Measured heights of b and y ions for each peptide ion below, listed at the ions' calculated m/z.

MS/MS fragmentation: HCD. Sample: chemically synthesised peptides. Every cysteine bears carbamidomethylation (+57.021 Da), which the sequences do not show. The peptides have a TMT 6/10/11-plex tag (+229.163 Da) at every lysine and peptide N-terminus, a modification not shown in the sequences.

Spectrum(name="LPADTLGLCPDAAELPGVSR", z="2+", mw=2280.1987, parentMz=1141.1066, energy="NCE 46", mz_values=np.array([175.119, 262.151, 343.254, 361.219, 418.241, 440.307, 511.344, 515.294, 626.371, 628.378, 727.419, 840.503, 897.524, 899.495, 1010.608, 1014.521, 1111.574, 1170.639, 1271.605, 1441.710]), intensity_values=np.array([40, 13, 100, 4, 7, 8, 6, 50, 38, 35, 12, 5, 14, 35, 4, 1, 6, 2, 2, 2]), assignment=["y1", "y2", "b1", "y3", "y4", "b2", "b3", "y5", "b4", "y6", "b5", "b6", "b7", "y9", "b8", "y10", "y11", "b9", "y12", "y14"])

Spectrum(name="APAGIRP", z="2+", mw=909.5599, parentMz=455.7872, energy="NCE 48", mz_values=np.array([116.071, 272.172, 301.207, 385.256, 398.260, 442.277, 469.297, 513.314, 526.319, 610.367]), intensity_values=np.array([36, 9, 100, 3, 13, 6, 32, 23, 84, 21]), assignment=["y1", "y2", "b1", "y3", "b2", "y4", "b3", "y5", "b4", "y6"])

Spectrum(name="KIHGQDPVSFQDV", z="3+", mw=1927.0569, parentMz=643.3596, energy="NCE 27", mz_values=np.array([118.086, 233.113, 361.172, 419.289, 447.800, 511.829, 569.343, 587.428, 595.272, 617.869, 667.403, 710.919, 784.453, 837.571, 848.483, 905.996, 1137.678]), intensity_values=np.array([7, 23, 11, 4, 1, 6, 79, 1, 2, 15, 100, 39, 18, 1, 19, 9, 2]), assignment=["y1", "y2", "y3", "b3^2", "b4^2", "b5^2", "b6^2", "b1", "y5", "b7^2", "b8^2", "b9^2", "b10^2", "b3", "b11^2", "b12^2", "b6"])

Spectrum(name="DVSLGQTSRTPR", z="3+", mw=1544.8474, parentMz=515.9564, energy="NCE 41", mz_values=np.array([175.119, 265.164, 272.172, 308.680, 345.197, 359.204, 373.219, 423.233, 444.266, 451.744, 508.286, 531.298, 551.802, 587.325, 601.336, 637.849, 644.382, 686.375, 701.403, 717.400, 829.462, 902.480, 930.509, 1015.564, 1017.541, 1102.596]), intensity_values=np.array([27, 1, 21, 3, 33, 2, 14, 2, 35, 5, 5, 100, 13, 7, 49, 2, 26, 7, 41, 3, 15, 6, 2, 1, 2, 1]), assignment=["y1", "y4^2", "y2", "y5^2", "b1", "y6^2", "y3", "y7^2", "b2", "y8^2", "y9^2", "b3", "y10^2", "b9^2", "y11^2", "b10^2", "b4", "b11^2", "b5", "y6", "b6", "y8", "b7", "y9", "b8", "y10"])

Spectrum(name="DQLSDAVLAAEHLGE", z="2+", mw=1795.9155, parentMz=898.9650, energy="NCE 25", mz_values=np.array([455.225, 584.267, 655.305, 740.386, 788.399, 796.928, 825.438, 958.504, 1071.588, 1142.625, 1342.705]), intensity_values=np.array([30, 10, 10, 100, 20, 90, 30, 20, 10, 10, 20]), assignment=["y4", "y5", "y6", "b12^2", "b5", "b13^2", "b14^2", "b7", "b8", "b9", "b11"])

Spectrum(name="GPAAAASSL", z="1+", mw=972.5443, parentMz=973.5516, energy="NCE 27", mz_values=np.array([287.192, 384.244, 455.282, 526.319, 597.356, 668.393, 687.367, 755.425, 842.457]), intensity_values=np.array([20, 3, 31, 80, 100, 98, 23, 77, 52]), assignment=["b1", "b2", "b3", "b4", "b5", "b6", "y8", "b7", "b8"])